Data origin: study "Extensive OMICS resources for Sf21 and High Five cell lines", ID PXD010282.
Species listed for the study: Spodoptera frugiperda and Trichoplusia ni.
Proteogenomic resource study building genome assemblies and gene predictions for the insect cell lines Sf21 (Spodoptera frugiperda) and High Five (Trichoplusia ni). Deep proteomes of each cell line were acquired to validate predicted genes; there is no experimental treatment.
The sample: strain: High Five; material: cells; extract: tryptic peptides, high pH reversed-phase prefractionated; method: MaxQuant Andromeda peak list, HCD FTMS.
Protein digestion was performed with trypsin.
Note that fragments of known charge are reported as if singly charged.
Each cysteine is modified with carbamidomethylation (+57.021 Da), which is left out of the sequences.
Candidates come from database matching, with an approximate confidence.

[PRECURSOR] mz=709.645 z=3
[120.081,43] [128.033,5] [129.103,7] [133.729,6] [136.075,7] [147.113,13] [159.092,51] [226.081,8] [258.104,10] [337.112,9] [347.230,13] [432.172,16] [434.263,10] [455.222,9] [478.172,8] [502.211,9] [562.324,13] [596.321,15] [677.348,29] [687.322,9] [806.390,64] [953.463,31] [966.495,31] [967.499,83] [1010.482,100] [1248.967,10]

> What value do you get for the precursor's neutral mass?
That works out to 2125.913 Da: (m/z − 1.00728) × 3.

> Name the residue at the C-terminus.
K, lysine.

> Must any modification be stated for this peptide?
No, none.

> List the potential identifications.
1) MGWGSNNQNQGFEDQSTVK, almost certain, 99%

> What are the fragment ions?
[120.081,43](imm F) [128.033,5](unknown) [129.103,7](y1-H2O) [133.729,6](unknown) [136.075,7](unknown) [147.113,13](y1) [159.092,51](imm W) [226.081,8](unknown) [258.104,10](unknown) [337.112,9](unknown) [347.230,13](y3) [432.172,16](b4) [434.263,10](y4) [455.222,9](unknown) [478.172,8](unknown) [502.211,9](unknown) [562.324,13](y5) [596.321,15](unknown) [677.348,29](y6) [687.322,9](unknown) [806.390,64](y7) [953.463,31](y8) [966.495,31](unknown) [967.499,83](unknown) [1010.482,100](y9) [1248.967,10](unknown)

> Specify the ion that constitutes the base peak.
m/z 1010.482 is labelled y9, which refers to the last 9 residues (GFEDQSTVK), charge 1+.